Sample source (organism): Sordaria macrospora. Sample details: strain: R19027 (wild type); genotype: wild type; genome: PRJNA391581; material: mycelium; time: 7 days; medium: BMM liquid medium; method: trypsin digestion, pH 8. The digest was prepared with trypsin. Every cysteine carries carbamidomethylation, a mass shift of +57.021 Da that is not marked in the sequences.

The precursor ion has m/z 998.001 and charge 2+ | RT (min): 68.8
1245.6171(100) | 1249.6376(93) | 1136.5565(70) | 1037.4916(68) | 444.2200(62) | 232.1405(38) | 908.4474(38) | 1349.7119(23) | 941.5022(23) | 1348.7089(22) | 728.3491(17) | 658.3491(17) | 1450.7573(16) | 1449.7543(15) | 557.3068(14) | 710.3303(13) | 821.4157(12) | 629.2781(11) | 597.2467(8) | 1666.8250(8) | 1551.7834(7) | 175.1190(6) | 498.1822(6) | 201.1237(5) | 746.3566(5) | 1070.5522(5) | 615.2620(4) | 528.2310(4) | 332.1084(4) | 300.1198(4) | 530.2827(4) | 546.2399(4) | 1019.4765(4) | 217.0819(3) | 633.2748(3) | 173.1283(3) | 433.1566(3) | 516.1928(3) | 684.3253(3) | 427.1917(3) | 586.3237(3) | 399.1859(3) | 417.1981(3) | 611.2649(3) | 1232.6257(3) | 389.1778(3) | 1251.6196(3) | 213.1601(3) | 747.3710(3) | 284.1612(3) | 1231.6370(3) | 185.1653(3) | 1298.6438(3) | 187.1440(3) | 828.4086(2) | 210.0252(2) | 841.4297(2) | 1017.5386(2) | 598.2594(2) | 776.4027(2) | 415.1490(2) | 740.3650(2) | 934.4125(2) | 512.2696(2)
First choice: LSEDTTVLVESYTLPDGR, probability 0.99
Modified residues: none
Monoisotopic mass: 1993.9844 Da
Intensity explained: 72%
Source protein: Actin-related protein 2 (SMACR_06923, A0A8S8ZVW7)
Residues: 236-253
Protein's organism: Sordaria macrospora
Neutral mass: 1993.987 Da
Stretches of unproven order: L1-S2, E3-T5, P15-D16
Ion assignments: 173.13: a2; 175.12: y1; 185.17: internal VL-CO; 201.12: b2; 213.16: internal VL; 217.08: internal SE; 232.14: y2; 332.11: internal SED; 417.20: internal DTTV; 427.19: y4-NH3; 433.16: internal SEDT; 444.22: y4; 528.23: b5-H2O; 546.24: b5; 557.31: y5; 629.28: b6-H2O; 658.35: y6; 728.35: b7-H2O; 746.36: b7; 821.42: y7; 841.43: b8-H2O; 908.45: y8; 1019.48: y9-H2O; 1037.49: y9; 1136.56: y10; 1231.64: y11-H2O; 1232.63: y11-NH3; 1249.64: y11; 1348.71: y12; 1349.71: y12 M+1; 1449.75: y13; 1450.76: y13 M+1; 1551.78: b14